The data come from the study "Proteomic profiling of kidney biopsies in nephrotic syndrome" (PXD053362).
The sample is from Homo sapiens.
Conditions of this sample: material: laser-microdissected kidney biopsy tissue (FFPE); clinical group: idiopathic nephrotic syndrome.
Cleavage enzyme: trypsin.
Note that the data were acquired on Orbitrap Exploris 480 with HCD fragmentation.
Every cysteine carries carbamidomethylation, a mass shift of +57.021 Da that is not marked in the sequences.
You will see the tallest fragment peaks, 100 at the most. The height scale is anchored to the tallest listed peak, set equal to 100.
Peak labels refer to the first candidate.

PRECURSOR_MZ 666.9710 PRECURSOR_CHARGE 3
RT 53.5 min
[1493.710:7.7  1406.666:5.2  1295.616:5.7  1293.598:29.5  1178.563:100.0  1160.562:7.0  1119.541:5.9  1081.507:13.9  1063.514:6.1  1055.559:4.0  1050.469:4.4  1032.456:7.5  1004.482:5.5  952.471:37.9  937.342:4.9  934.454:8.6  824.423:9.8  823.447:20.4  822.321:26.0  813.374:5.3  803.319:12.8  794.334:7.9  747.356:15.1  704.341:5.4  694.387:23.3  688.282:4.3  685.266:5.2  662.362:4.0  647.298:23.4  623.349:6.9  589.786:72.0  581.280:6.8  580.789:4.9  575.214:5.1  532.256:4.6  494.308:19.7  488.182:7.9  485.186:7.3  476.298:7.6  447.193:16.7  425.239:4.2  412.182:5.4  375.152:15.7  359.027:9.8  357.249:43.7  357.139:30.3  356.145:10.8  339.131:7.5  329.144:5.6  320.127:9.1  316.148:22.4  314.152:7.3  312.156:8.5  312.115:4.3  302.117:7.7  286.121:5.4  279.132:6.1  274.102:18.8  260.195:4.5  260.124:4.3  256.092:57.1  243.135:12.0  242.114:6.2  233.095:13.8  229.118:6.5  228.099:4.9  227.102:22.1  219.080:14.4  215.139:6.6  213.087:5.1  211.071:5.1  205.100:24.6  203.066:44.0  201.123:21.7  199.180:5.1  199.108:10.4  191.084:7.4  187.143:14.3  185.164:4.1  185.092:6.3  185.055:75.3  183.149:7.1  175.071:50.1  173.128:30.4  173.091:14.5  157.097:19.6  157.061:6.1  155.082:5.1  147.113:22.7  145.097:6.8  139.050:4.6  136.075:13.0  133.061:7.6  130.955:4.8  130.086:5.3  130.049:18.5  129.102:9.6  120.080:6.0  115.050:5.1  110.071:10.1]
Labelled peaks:
| m/z | ion |
|---|---|
| 110.071 | Imm-H |
| 129.102 | y1-H2O |
| 130.086 | y1-NH3 |
| 145.097 | internal-AT-CO |
| 147.113 | y1 |
| 155.082 | internal-AT-H2O |
| 173.091 | internal-AT |
| 173.128 | internal-SL-CO |
| 175.071 | a2 |
| 185.055 | b2-H2O |
| 185.092 | internal-DP-CO |
| 191.084 | internal-MS-CO |
| 199.108 | internal-PE-CO |
| 201.123 | internal-SL |
| 203.066 | b2 |
| 205.100 | internal-TM-CO |
| 213.087 | internal-DP |
| 219.080 | internal-MS |
| 227.102 | internal-PE |
| 229.118 | internal-LD |
| 233.095 | internal-TM |
| 242.114 | internal-SAT-H2O |
| 256.092 | b3-H2O |
| 260.124 | internal-SAT |
| 260.195 | y2 |
| 274.102 | b3 |
| 302.117 | internal-TMS-H2O |
| 316.148 | internal-SLD |
| 320.127 | internal-TMS |
| 356.145 | internal-PEE |
| 357.139 | b4-H2O |
| 357.249 | y3 |
| 375.152 | b4 |
| 447.193 | internal-MSLD |
| 476.298 | y4-H2O |
| 485.186 | internal-PEEE |
| 488.182 | b5-H2O |
| 494.308 | y4 |
| 532.256 | y9-H2O 2+ |
| 575.214 | b6-H2O |
| 581.280 | y10-NH3 2+ |
| 589.786 | y10 2+ |
| 623.349 | y5 |
| 647.298 | y11 2+ |
| 685.266 | internal-PEEEAE |
| 694.387 | y6 |
| 747.356 | y13 2+ |
| 803.319 | b8-H2O |
| 934.454 | y8-H2O |
| 952.471 | y8 |
| 1063.514 | y9-H2O |
| 1081.507 | y9 |
| 1160.562 | y10-H2O |
| 1178.563 | y10 |
| 1293.598 | y11 |
| 1406.666 | y12 |
| 1493.710 | y13 |
Proposed sequence: DSATMSLDPEEEAEHPIK (prob. 0.99)
Modified residues: none; Chemical formula: C83H131N21O34S; Calculated monoisotopic mass: 1997.8888 Da; Precursor error: +1.2 ppm; Explained intensity: 76%; Backbone bonds with an ion: 15 of 17; Protein: Protein-glutamine gamma-glutamyltransferase E (TGM3, Q08188); Residues: 537-554; Species: Homo sapiens; Measured neutral mass: 1997.891 Da